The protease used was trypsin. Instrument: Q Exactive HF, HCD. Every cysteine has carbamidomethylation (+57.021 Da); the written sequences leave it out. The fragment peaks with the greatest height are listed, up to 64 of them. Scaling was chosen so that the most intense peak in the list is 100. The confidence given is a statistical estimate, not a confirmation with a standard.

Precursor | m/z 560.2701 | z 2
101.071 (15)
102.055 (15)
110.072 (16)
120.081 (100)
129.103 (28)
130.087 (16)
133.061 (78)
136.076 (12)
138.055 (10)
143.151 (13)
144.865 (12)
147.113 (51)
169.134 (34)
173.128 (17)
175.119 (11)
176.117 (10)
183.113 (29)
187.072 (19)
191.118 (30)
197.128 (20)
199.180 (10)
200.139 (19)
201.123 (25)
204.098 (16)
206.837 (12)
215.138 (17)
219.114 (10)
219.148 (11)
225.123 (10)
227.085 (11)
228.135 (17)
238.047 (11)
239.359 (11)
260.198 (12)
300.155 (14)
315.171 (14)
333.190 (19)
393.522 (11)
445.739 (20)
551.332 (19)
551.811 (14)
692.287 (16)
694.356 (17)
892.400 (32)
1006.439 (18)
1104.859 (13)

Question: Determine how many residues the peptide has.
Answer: 9 residues long.

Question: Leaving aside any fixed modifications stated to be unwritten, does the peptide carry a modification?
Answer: None.

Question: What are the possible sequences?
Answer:
  INSLDDEWK (0.99)

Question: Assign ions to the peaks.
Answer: y1 147.113; y2 333.190; y5 692.287; y7 892.400; y8 1006.439; b2 228.135; b3 315.171; y1-H2O 129.103; y1-NH3 130.087; a2 200.139; imm E 102.055

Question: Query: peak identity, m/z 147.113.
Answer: m/z: 147.113 | Ion: y1 | Description: the last residue (K), charge 1+

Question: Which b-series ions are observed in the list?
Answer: b2 and b3.